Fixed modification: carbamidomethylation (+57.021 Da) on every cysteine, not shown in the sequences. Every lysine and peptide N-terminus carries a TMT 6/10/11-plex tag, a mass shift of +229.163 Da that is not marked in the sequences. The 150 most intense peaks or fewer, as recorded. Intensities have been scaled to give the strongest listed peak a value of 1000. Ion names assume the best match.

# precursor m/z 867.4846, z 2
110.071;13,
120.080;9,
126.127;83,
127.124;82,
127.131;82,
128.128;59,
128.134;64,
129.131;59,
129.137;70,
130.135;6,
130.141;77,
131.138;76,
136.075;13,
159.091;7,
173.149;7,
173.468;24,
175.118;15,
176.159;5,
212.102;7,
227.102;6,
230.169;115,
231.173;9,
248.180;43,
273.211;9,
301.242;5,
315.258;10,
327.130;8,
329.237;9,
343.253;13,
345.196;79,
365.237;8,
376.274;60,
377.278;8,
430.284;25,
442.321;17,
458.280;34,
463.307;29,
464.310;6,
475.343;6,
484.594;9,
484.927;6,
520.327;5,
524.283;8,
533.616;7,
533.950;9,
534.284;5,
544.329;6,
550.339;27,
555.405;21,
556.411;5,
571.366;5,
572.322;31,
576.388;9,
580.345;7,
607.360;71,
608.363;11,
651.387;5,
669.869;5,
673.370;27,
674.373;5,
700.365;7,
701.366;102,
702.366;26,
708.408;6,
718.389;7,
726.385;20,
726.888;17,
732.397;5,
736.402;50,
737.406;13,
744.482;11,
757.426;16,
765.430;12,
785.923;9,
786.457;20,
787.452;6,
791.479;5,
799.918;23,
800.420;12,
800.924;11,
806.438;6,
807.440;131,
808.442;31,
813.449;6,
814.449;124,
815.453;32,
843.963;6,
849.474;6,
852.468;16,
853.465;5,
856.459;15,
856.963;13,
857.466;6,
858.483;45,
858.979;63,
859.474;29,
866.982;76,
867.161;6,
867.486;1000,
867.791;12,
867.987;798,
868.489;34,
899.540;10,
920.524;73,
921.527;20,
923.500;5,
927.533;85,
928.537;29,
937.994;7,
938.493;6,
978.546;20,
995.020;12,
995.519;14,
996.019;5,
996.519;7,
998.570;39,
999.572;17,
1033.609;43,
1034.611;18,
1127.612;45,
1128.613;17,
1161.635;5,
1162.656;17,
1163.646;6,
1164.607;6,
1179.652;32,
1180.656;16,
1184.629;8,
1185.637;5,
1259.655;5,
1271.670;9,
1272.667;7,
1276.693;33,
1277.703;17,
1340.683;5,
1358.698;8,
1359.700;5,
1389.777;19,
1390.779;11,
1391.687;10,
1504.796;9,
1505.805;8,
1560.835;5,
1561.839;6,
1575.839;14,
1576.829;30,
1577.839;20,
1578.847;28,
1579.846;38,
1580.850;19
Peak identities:
| m/z | ion |
|---|---|
| 126.127 | reporter |
| 127.124 | reporter |
| 127.131 | reporter |
| 128.128 | reporter |
| 128.134 | reporter |
| 129.131 | reporter |
| 129.137 | reporter |
| 130.135 | reporter |
| 130.141 | reporter |
| 131.138 | reporter |
| 230.169 | intact tag |
| 231.173 | intact tag M+1 |
| 345.196 | b1 |
| 376.274 | y1 |
| 377.278 | y1 M+1 |
| 430.284 | a2 |
| 458.280 | b2 |
| 463.307 | y2 |
| 464.310 | y2 M+1 |
| 544.329 | a3 |
| 550.339 | y3 |
| 572.322 | b3 |
| 607.360 | y4 |
| 608.363 | y4 M+1 |
| 673.370 | a4 |
| 674.373 | a4 M+1 |
| 701.366 | b4 |
| 702.366 | b4 M+1 |
| 718.389 | y5-H2O |
| 736.402 | y5 |
| 737.406 | y5 M+1 |
| 786.457 | a5 |
| 807.440 | y6 |
| 808.442 | y6 M+1 |
| 814.449 | b5 |
| 815.453 | b5 M+1 |
| 858.483 | precursor-H2O^2 |
| 858.979 | precursor-NH3^2 |
| 859.474 | precursor-NH3^2 M+1 |
| 867.486 | precursor^2 |
| 867.987 | precursor^2 M+1 |
| 868.489 | precursor^2 M+2 |
| 899.540 | a6 |
| 920.524 | y7 |
| 921.527 | y7 M+1 |
| 927.533 | b6 |
| 928.537 | b6 M+1 |
| 998.570 | b7 |
| 999.572 | b7 M+1 |
| 1033.609 | y8 |
| 1034.611 | y8 M+1 |
| 1127.612 | b8 |
| 1128.613 | b8 M+1 |
| 1162.656 | y9 |
| 1184.629 | b9 |
| 1185.637 | b9 M+1 |
| 1259.655 | y10-NH3 |
| 1271.670 | b10 |
| 1272.667 | b10 M+1 |
| 1276.693 | y10 |
| 1277.703 | y10 M+1 |
| 1340.683 | b11-H2O |
| 1358.698 | b11 |
| 1359.700 | b11 M+1 |
| 1389.777 | y11 |
| 1390.779 | y11 M+1 |
Interpretation: DINQ[+0.9840]LIAEGSSK
Probability correct: 99%
Also possible: none close
Modified residues: deamidation on Q4
Chemical formula: C69[13C]8H130N16[15N]2O26
Error: -3.8 ppm
Share of listed intensity explained: 81%
Cleavages seen: 11 of 11
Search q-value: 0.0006
Precursor neutral mass: 1732.955 Da

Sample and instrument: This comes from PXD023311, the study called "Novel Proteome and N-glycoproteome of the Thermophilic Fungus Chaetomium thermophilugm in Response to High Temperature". This sample is of Thermochaetoides thermophila origin. The sample: strain: CGMCC 3.17990; material: mycelium; medium: CCM medium; time: 3 days growth; temperature: 30, 50 and 55 °C mixed in one TMT set; fraction: 12. Proteins were subjected to digestion with trypsin. Instrument: Q Exactive Plus (fragmentation by HCD).